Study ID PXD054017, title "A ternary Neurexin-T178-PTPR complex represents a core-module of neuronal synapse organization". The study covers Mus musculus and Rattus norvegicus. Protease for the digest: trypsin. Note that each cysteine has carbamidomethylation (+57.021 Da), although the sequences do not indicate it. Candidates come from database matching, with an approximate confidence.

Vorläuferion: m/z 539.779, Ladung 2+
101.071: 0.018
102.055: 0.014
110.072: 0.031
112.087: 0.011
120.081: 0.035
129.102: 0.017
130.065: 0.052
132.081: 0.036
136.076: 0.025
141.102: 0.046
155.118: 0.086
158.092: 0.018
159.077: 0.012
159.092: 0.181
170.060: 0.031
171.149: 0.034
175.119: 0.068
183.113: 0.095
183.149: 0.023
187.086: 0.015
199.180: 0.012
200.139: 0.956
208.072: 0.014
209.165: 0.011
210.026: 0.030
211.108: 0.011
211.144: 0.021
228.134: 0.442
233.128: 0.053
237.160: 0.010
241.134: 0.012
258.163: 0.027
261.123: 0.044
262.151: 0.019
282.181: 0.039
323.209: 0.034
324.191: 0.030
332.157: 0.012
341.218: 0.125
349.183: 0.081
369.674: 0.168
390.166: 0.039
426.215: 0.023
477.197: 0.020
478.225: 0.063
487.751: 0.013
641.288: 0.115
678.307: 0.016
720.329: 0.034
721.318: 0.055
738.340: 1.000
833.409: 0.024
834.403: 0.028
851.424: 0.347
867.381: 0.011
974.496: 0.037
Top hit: NILPYESSR
P(correct): 99%
Other possibilities: nothing close
Mods: none; Molecular formula: C47H75N13O16; Calculated mass: 1077.5455 Da; Share of listed intensity explained: 81%; Cleavages seen: 7 of 8; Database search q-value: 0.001; Neutral mass: 1077.543 Da; Termini: one end was not made by the enzyme
Assigned peaks: 738.340 y6; 200.139 a2; 228.134 b2; 851.424 y7; 369.674 y6²⁺; 341.218 b3; 641.288 y5; 349.183 y3; 175.119 y1; 478.225 y4; 721.318 y6-NH3; 233.128 int PY-CO; 261.123 int PY; 390.166 int PYE; 323.209 b3-H2O; 720.329 y6-H2O; 324.191 b3-NH3; 834.403 y7-NH3; 136.076 imm(Y); 833.409 y7-H2O; 426.215 y7²⁺; 183.149 int LP-CO; 211.144 int LP; 477.197 int PYES; 262.151 y2; 158.092 y1-NH3; 102.055 imm(E); 332.157 y3-NH3; 211.108 b2-NH3; 112.087 imm(R-NH3)